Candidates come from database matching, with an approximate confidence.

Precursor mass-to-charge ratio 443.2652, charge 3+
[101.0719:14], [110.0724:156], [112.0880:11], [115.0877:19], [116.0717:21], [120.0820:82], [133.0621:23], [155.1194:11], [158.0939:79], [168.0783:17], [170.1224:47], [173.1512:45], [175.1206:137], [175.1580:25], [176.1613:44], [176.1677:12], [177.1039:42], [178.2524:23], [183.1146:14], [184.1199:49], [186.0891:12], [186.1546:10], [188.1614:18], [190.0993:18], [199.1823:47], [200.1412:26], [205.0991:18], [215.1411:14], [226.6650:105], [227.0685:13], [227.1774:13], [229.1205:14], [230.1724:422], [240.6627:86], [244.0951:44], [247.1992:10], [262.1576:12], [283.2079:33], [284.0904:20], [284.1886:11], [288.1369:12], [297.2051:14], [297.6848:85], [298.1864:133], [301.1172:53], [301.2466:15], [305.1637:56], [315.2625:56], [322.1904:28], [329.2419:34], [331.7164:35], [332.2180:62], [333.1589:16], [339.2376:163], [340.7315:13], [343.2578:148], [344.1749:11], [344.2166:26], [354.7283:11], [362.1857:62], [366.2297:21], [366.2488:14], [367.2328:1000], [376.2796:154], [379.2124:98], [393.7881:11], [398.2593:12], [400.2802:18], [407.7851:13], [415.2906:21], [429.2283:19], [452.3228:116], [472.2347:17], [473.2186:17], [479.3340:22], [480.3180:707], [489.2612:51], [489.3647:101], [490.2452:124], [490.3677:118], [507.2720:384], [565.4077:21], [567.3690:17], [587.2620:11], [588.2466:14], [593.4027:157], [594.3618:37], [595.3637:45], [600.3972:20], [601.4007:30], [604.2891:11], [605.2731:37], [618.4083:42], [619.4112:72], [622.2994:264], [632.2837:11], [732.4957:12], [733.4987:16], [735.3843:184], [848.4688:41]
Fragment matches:
175.12	y1 +R
322.19	y2 +F
379.21	y3 +G
507.27	y4 +Q
622.30	y5 +D
735.38	y6 +I
848.47	y7 +L
367.23	b1 +[TMT6plex]-H
184.12	b1^2
480.32	b2 +I
240.66	b2^2
593.40	b3 +L
297.21	b3^2
158.09	y1-NH3
305.16	y2-NH3
362.19	y3-NH3
489.26	y4-H2O
490.25	y4-NH3
604.29	y5-H2O
605.27	y5-NH3
339.24	a1
452.32	a2
565.41	a3
177.10	int. GF-CO
186.09	int. QG
199.18	int. IL-CO
205.10	int. GF
227.18	int. IL
229.12	int. ID
244.10	int. DQ
301.12	int. DQG
333.16	int. QGF
101.07	Imm-Q
110.07	Imm-H
112.09	Imm-R-NH3
120.08	Imm-F
230.17	tag ion
Leading candidate: [TMT6plex]-HILIDQGFR - confident, 99%
PTMs: a TMT 6/10/11-plex tag on the N-terminus
Theoretical neutral mass: 1326.7611 Da
Precursor error: +9.5 ppm
Bond coverage: 8 of 8
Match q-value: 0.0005
Measured neutral mass: 1326.774 Da
Order not fixed by the main ion series: none

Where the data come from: The origin of the sample is Desulfitobacterium hafniense DCB-2. Desulfitobacterium hafniense strain DCB-2 was grown in six conditions (pyruvate fermentation and five respiratory combinations of electron donors: pyruvate, lactate, H2; and acceptors: fumarate, the organohalide 3-chloro-4-hydroxyphenylacetate) to identify proteins linked to each energy metabolism. Triplicate cultures (18 samples) were split over two TMT10plex sets with a pooled bridge channel, each set fractionated into 12 OFF-Gel fractions. Sample conditions: strain: DCB-2; material: cells; extract: OFF-Gel peptide fraction; fraction: 09. The peptides come from proteins digested with trypsin. Instrument used: Orbitrap Fusion Lumos. Fragmentation used: HCD.